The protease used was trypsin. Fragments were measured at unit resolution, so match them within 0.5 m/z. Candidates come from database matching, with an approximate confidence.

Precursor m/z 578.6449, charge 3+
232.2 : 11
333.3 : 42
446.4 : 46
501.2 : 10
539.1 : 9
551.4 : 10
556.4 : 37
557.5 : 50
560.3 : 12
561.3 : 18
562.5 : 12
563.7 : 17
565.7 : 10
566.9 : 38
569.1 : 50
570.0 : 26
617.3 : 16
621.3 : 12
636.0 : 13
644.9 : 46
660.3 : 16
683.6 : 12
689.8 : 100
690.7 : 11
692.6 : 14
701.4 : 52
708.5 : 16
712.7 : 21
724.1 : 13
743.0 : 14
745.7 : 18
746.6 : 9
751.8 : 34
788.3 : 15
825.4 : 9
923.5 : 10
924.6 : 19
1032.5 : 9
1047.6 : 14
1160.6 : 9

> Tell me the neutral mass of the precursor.
By the relation M = (m/z − 1.00728) × 3, M is 1732.913 Da.

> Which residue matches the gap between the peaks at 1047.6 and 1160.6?
The residue mass of leucine or isoleucine (L/I) is 113.1, which matches the gap of 113.0.

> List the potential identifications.
GTENVKPYSALQLTGR - 0.99

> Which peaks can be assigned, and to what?
232.2  y2
333.3  y3
446.4  y4
501.2  b5
556.4  y5-18
617.3  y11^2
636.0  b12-18^2
644.9  b12^2
692.6  b13-18^2
701.4  b13^2
708.5  b7-18
724.1  y13^2
743.0  b14-18^2
751.8  b14^2
788.3  y14^2
1047.6  b10
1160.6  b11

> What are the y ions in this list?
y2, y3, y4, y11, y13 and y14.

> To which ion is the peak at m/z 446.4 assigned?
It is y4 at m/z 446.4: the last 4 residues (LTGR), charge 1+.

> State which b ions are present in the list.
b5, b10, b11, b12, b13 and b14.